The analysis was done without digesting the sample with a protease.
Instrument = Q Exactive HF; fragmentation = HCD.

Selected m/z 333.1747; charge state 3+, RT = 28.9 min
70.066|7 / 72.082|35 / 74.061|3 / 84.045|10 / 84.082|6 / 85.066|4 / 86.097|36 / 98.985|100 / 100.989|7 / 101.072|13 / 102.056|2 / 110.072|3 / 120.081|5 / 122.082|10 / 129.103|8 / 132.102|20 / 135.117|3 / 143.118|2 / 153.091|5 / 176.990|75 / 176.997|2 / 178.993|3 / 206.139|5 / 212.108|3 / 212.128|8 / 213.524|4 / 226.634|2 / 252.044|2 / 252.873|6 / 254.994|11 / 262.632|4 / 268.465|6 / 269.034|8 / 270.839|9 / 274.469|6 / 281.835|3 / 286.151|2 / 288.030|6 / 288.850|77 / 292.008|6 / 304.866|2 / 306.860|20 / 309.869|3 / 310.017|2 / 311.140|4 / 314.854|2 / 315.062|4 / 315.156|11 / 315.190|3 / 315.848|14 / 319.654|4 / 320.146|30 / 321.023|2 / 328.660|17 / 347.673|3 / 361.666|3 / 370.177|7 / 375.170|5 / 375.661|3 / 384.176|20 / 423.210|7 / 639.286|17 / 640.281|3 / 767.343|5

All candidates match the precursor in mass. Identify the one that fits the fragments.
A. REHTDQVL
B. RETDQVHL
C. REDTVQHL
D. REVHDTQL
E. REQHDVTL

A

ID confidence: 0.99
Ion assignments:
72.082 immonium V
74.061 immonium T
84.045 immonium E-H2O
86.097 immonium L/I
101.072 immonium Q
102.056 immonium E
110.072 immonium H
132.102 y1
212.108 b3²⁺
262.632 b4²⁺
286.151 b2
311.140 b5-H2O²⁺
320.146 b5²⁺
375.170 b6-H2O²⁺
375.661 b6-NH3²⁺
384.176 b6²⁺
423.210 b3
639.286 b5
767.343 b6